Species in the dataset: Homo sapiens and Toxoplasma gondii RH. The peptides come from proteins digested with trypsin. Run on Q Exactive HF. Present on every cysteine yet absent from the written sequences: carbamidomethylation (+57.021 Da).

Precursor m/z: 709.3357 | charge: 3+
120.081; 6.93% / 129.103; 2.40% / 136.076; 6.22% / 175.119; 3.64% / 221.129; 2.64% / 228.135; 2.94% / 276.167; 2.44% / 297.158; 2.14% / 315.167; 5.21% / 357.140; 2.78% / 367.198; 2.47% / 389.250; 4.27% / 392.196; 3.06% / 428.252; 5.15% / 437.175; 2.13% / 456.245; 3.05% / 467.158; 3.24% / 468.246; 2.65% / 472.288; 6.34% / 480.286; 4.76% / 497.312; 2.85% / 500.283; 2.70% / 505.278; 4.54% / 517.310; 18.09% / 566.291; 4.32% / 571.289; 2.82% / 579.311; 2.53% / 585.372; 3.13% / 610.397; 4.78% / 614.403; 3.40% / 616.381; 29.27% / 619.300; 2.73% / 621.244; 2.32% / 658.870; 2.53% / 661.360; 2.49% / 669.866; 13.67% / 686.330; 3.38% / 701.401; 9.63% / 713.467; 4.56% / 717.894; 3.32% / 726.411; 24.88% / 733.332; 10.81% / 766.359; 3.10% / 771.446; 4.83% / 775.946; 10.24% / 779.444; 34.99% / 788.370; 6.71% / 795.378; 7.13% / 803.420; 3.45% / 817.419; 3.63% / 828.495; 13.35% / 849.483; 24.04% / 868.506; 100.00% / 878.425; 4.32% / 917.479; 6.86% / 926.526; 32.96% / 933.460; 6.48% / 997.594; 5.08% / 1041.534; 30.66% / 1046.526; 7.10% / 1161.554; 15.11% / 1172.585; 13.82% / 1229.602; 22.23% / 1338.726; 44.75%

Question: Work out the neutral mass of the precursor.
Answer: Computed: 2124.985 Da. Method: (m/z − 1.00728) × 3.

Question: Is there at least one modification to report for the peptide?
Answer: None to report.

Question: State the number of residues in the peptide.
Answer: 18 residues.

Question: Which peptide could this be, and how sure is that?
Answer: YDPSTGIYGMDFYVQLTR
Estimated confidence: confident, 99%
Also possible: -

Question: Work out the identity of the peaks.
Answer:
- immonium F, 120.081
- immonium Y, 136.076
- y1+, 175.119
- y2+, 276.167
- y3+, 389.250
- internal PSTGI, 456.245
- internal YGMD, 467.158
- y4-NH3+, 500.283
- y4+, 517.310
- y5+, 616.381
- b6+, 621.244
- y6+, 779.444
- y7+, 926.526
- y8+, 1041.534
- y9+, 1172.585
- y10+, 1229.602